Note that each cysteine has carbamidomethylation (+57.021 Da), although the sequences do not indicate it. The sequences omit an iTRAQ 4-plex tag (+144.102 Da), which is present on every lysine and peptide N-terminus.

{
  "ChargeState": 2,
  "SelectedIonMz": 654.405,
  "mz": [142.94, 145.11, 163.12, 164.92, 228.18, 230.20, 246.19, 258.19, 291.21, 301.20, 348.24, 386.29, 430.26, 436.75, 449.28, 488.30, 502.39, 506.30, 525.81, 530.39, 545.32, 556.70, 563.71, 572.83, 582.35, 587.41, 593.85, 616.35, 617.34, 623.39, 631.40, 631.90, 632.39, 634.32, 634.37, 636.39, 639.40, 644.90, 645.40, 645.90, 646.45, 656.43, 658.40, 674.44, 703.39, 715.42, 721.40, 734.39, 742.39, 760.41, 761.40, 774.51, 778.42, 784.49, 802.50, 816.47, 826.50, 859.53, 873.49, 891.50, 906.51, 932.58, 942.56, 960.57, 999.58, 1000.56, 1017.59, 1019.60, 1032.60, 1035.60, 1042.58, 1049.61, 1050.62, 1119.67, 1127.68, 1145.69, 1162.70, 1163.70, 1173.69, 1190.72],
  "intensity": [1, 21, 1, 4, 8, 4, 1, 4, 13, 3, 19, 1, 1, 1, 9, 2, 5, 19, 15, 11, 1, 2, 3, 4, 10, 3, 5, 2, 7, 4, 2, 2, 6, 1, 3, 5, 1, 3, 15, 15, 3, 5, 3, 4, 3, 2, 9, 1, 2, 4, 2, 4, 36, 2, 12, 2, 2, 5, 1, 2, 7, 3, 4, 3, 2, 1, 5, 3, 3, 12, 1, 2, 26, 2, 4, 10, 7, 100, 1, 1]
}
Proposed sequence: LKGSQGTGK
Probability: 99%
Lower-ranked matches: -
Molecular formula: C48[13C]9H102N15[15N]3O16
Backbone bonds with an ion: 8 of 8
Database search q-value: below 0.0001
From protein: ATP-dependent 6-phosphofructokinase, platelet type (Pfkp, Q9WUA3)
Position in protein: 700-708
Protein's organism: Mus musculus
Explained peaks: 145.11: intact tag, 230.20: a_1+, 258.19: b_1+, 291.21: y_1+, 348.24: y_2+, 430.26: b_6++, 449.28: y_3+, 488.30: y_4-H2O+, 502.39: a_2+, 506.30: y_4+, 525.81: y_8++, 530.39: b_2+, 545.32: int(KGSQ), 587.41: b_3+, 616.35: y_5-H2O+, 617.34: y_5-NH3+, 634.37: y_5+, 645.40: parent-H2O++, 645.90: parent-NH3++, 646.45: a_4+, 656.43: b_4-H2O+, 674.44: b_4+, 703.39: y_6-H2O+, 721.40: y_6+, 760.41: y_7-H2O+, 774.51: a_5+, 778.42: y_7+, 784.49: b_5-H2O+, 802.50: b_5+, 859.53: b_6+, 932.58: a_7+, 942.56: b_7-H2O+, 960.57: b_7+, 999.58: b_8-H2O+, 1000.56: b_8-NH3+, 1017.59: b_8+, 1032.60: y_8-H2O+, 1050.62: y_8+

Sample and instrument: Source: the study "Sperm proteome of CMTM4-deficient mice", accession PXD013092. Biological source: Mus musculus. Conditions of this sample: material: sperm; itraq mix: Cmtm4 knockout and wild type. Enzyme used for proteolysis: trypsin. MS/MS acquired on Q Exactive.